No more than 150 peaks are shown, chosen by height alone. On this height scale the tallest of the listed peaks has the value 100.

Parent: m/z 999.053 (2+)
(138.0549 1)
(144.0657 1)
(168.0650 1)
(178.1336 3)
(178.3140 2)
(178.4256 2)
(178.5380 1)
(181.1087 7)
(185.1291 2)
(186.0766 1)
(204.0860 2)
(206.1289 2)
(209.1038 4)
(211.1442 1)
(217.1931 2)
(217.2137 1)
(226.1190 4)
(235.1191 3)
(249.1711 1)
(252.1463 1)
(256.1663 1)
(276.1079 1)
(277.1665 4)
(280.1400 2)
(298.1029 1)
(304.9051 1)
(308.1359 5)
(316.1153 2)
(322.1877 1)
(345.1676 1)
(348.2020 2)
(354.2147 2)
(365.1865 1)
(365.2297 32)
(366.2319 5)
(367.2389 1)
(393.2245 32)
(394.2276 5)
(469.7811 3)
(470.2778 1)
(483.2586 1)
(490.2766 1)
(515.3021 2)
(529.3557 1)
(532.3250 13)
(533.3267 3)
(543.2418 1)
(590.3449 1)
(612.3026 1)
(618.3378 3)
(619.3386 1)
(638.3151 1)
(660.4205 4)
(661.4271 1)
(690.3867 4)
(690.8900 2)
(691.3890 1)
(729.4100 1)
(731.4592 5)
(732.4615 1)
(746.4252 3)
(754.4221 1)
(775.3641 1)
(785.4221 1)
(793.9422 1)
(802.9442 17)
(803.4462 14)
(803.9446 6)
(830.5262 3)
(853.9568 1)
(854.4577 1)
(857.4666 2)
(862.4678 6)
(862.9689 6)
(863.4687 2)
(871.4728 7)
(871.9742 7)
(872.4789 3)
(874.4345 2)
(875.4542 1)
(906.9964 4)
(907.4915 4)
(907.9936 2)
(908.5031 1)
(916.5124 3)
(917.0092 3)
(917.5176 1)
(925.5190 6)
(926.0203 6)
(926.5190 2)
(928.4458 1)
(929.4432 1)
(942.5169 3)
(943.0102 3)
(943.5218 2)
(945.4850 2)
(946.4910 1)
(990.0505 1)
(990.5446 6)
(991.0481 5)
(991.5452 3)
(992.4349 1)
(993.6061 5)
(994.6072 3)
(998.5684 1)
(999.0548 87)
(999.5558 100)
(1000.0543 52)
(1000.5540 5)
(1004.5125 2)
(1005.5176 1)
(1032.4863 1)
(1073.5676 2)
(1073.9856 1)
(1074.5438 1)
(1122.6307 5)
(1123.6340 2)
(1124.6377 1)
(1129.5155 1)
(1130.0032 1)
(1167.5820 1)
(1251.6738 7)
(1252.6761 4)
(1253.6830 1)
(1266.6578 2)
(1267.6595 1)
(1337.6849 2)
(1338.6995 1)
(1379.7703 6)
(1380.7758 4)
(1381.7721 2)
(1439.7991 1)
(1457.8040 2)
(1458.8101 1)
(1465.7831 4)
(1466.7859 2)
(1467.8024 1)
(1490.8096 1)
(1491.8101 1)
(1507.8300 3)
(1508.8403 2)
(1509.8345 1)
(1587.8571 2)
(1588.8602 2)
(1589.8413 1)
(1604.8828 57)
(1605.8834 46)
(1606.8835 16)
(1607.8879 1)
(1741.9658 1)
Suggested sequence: IAAHPQKEEYVAKPLRF [confident]
Mods: none
Formula: C93H145N25O24
Bonds covered: 15 of 16
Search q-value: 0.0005
Protein: Pupal cuticle protein Edg-78E (HERILL_LOCUS13156, A0A7R8V1D0)
Position in protein: 115-131
Taxon: Hermetia illucens
Observed mass: 1996.091 Da
Assignments:
322.1877	y2
532.3250	y4
660.4205	y5
731.4592	y6
830.5262	y7
1122.6307	y9
1251.6738	y10
1379.7703	y11
690.3867	y11++
1507.8300	y12
754.4221	y12++
1604.8828	y13
802.9442	y13++
871.4728	y14++
906.9964	y15++
942.5169	y16++
185.1291	b2
256.1663	b3
393.2245	b4
490.2766	b5
618.3378	b6
746.4252	b7
1004.5125	b9
1167.5820	b10
1266.6578	b11
1337.6849	b12
1465.7831	b13
916.5124	b16++
515.3021	y4-NH3
1490.8096	y12-NH3
1587.8571	y13-NH3
793.9422	y13-H2O++
862.4678	y14-H2O++
729.4100	b7-NH3
857.4666	b8-H2O
365.2297	a4
590.3449	a6
990.0505	p-H2O++
990.5446	p-NH3++
999.0548	p++
181.1087	int. AH-CO
209.1038	int. AH
211.1442	int. PL
226.1190	int. PQ
235.1191	int. HP
280.1400	int. AAH
354.2147	int. PQK
483.2586	int. PQKE
612.3026	int. PQKEE
775.3641	int. PQKEEY
366.2319	a4 isotope
367.2389	a4 2nd isotope
394.2276	b4 isotope
533.3267	y4 isotope
619.3386	b6 isotope
661.4271	y5 isotope
690.8900	y11++ isotope
691.3890	y11++ 2nd isotope
732.4615	y6 isotope
803.4462	y13++ isotope
803.9446	y13++ 2nd isotope
862.9689	y14-H2O++ isotope
863.4687	y14-H2O++ 2nd isotope
871.9742	y14++ isotope
872.4789	y14++ 2nd isotope
907.4915	y15++ isotope
907.9936	y15++ 2nd isotope
908.5031	y15++ 3rd isotope
917.0092	b16++ isotope
917.5176	b16++ 2nd isotope
943.0102	y16++ isotope
991.0481	p-NH3++ isotope
991.5452	p-NH3++ 2nd isotope
999.5558	p++ isotope
1000.0543	p++ 2nd isotope
1000.5540	p++ 3rd isotope
1005.5176	b9 isotope
1123.6340	y9 isotope
1124.6377	y9 2nd isotope
1252.6761	y10 isotope
1253.6830	y10 2nd isotope
1267.6595	b11 isotope
1338.6995	b12 isotope
1380.7758	y11 isotope
1381.7721	y11 2nd isotope
1466.7859	b13 isotope
1491.8101	y12-NH3 isotope
1508.8403	y12 isotope
1509.8345	y12 2nd isotope
1588.8602	y13-NH3 isotope
1605.8834	y13 isotope
1606.8835	y13 2nd isotope
1607.8879	y13 3rd isotope

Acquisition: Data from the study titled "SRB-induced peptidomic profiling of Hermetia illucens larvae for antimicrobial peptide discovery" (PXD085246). The sample was obtained from Hermetia illucens. The peptides were analyzed without enzymatic digestion. Fragmentation was carried out by HCD, with Q Exactive HF-X as the instrument.